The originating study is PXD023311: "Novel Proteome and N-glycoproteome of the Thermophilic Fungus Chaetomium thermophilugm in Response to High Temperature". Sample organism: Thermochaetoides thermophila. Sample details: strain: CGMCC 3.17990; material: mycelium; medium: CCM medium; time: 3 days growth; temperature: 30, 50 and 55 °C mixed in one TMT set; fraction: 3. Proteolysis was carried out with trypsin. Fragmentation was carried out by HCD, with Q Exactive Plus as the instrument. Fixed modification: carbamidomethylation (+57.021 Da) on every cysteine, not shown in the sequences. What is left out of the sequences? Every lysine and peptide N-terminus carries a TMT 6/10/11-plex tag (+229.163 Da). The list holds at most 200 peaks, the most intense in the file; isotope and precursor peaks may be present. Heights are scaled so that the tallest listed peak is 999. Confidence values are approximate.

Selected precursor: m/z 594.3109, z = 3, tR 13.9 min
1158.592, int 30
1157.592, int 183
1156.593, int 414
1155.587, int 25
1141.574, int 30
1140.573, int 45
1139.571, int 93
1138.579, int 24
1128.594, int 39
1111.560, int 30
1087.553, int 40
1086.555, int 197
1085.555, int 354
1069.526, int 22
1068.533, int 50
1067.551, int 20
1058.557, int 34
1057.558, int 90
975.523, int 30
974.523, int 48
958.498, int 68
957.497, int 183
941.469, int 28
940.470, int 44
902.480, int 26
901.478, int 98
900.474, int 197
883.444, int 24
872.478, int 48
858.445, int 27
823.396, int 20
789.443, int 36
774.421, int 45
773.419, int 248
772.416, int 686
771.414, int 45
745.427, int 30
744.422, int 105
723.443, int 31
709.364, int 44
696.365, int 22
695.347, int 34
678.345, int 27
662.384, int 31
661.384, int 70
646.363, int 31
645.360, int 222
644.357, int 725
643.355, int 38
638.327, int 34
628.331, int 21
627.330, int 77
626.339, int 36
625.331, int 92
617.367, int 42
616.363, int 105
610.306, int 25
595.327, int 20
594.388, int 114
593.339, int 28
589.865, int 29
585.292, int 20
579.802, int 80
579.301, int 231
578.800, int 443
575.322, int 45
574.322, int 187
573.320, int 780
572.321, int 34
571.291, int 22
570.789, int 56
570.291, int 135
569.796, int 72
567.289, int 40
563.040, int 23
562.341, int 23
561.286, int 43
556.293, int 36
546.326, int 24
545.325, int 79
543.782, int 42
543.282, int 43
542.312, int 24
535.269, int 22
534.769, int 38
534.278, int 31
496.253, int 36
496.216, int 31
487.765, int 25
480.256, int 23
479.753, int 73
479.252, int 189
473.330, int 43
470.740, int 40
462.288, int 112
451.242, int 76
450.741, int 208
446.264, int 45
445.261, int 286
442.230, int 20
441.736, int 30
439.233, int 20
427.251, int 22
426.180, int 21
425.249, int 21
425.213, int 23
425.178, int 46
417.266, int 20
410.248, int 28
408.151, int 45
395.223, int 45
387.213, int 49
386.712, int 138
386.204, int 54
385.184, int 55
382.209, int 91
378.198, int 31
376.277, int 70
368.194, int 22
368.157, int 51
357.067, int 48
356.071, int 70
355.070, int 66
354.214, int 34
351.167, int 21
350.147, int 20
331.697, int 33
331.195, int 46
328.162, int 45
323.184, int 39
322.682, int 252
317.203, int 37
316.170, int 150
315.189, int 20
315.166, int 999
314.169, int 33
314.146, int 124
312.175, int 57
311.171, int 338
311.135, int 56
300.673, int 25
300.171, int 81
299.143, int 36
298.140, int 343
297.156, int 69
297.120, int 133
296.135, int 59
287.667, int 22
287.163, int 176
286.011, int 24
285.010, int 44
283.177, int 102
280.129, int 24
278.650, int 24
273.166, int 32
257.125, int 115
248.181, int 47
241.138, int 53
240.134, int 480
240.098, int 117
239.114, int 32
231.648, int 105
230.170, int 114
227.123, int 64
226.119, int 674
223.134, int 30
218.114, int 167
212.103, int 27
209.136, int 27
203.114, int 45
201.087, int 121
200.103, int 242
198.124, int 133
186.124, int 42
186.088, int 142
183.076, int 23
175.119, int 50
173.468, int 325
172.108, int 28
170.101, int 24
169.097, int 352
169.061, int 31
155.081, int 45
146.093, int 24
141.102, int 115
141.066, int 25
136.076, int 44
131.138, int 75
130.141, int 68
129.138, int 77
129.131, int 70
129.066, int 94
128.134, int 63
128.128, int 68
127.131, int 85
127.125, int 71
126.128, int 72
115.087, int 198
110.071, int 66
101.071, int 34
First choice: SQQAQQGQAPAAAPQA - 0.99
PTMs: only the fixed ones
Precursor mass error: +2.4 ppm
Intensity explained: 64%
Cleavages seen: 12 of 15
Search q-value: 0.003
Species: Chaetomium thermophilum
Neutral mass: 1779.911 Da
Specificity: one end was not made by the enzyme
Interpreted peaks:
315.17 → y3
573.32 → b3
644.36 → b4
772.42 → b5
226.12 → int. PQ
240.13 → int. APA
1156.59 → b9
1085.56 → b8
169.10 → int. AP
298.14 → y3-NH3
311.17 → int. APAA
445.26 → b2
773.42 → b5+i
200.10 → y2-H2O
645.36 → b4+i
900.47 → b6
1086.56 → b8+i
574.32 → b3+i
957.50 → b7
1157.59 → b9+i
218.11 → y2
316.17 → y3+i
186.09 → int. QG
198.12 → int. PQ-CO
314.15 → int. QQG
201.09 → y2-NH3
141.10 → int. AP-CO
257.13 → int. QQ
230.17 → whole tag
744.42 → a5
616.36 → a4
901.48 → b6+i
1139.57 → b9-NH3
625.33 → y7
1057.56 → a8
127.13 → reporter
545.33 → a3
129.14 → reporter
627.33 → b4-NH3
131.14 → reporter
126.13 → reporter
127.13 → reporter
129.13 → reporter
297.16 → y3-H2O
130.14 → reporter
128.13 → reporter
958.50 → b7+i
227.12 → int. PQ+i
128.13 → reporter
312.18 → int. APAA+i
385.18 → int. AQQG
386.20 → y4
241.14 → int. APA+i
1068.53 → b8-NH3
872.48 → a6
774.42 → b5+2i
328.16 → int. QQA
1140.57 → b9-NH3+i
446.26 → b2+i
575.32 → b3+2i
940.47 → b7-NH3
617.37 → a4+i
1087.55 → b8+2i
1128.59 → a9
317.20 → b1
556.29 → b3-NH3
626.34 → y7+i
299.14 → y3-NH3+i
101.07 → Q immonium
1058.56 → a8+i
646.36 → b4+2i
1158.59 → b9+2i
745.43 → a5+i
1141.57 → b9-NH3+2i
941.47 → b7-NH3+i
902.48 → b6+2i
883.44 → b6-NH3
170.10 → int. AP+i
546.33 → a3+i
1138.58 → b9-H2O
427.25 → b2-H2O
696.37 → y8
368.19 → y4-H2O
628.33 → b4-NH3+i
1067.55 → b8-H2O
417.27 → a2